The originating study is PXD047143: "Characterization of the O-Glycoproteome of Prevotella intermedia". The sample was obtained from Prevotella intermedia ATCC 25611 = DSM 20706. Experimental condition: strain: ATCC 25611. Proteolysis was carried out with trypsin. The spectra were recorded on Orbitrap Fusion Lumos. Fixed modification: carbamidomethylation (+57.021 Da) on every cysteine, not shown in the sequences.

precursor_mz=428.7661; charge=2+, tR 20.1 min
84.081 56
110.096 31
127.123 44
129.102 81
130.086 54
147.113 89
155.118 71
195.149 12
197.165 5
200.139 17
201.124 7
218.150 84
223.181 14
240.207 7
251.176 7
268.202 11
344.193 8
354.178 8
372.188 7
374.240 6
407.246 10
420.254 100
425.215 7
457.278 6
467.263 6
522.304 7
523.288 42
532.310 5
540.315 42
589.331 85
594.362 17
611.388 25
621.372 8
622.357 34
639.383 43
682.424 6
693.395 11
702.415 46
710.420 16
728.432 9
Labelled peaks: 147.113 [y1] | 218.150 [y2] | 374.240 [y4] | 532.310 [y6] | 589.331 [y7] | 702.415 [y8] | 155.118 [b1] | 268.202 [b2] | 540.315 [b6] | 639.383 [b7] | 710.420 [b8] | 129.102 [y1-H2O] | 130.086 [y1-NH3] | 200.139 [y2-H2O] | 201.124 [y2-NH3] | 457.278 [y5-H2O] | 251.176 [b2-NH3] | 522.304 [b6-H2O] | 523.288 [b6-NH3] | 621.372 [b7-H2O] | 622.357 [b7-NH3] | 693.395 [b8-NH3] | 127.123 [a1] | 240.207 [a2] | 611.388 [a7] | 682.424 [a8] | 420.254 [parent-NH3++] | 84.081 [K-NH3 immonium]
Likeliest peptide: (+26)-KLGGTGVAK, probability 0.90
Precursor error: -0.2 ppm; Intensity explained: 88%; Backbone bonds with an ion: 7 of 8; Observed mass: 855.518 Da